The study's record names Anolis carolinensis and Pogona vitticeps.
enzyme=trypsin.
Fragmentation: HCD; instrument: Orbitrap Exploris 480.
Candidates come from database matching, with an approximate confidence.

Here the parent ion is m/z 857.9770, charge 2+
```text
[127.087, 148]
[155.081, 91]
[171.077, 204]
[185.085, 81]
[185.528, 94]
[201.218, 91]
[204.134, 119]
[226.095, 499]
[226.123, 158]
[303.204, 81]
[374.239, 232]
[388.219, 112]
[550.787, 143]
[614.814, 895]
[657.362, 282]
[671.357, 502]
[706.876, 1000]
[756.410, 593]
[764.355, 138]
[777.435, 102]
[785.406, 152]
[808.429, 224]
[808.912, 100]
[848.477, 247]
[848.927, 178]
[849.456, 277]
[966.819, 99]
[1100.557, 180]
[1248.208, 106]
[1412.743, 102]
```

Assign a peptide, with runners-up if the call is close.
#1 REQIHLAHDQIAVGK [0.99]

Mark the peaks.
y2 204.13 | y3 303.20 | y4 374.24 | b6 777.44 | b7 848.48 | b9 1100.56 | b9++ 550.79 | b10++ 614.81 | b11++ 671.36 | b12 1412.74 | b12++ 706.88 | b13++ 756.41 | p-NH3++ 849.46

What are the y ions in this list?
y2, y3 and y4.

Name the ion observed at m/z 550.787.
The signal at m/z 550.787 is annotated b9++: the first 9 residues (REQIHLAHD), charge 2+.

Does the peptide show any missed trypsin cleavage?
1 left uncut: after R1.

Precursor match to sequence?
From the calculated m/z, 857.9710, an error of +7.0 ppm follows.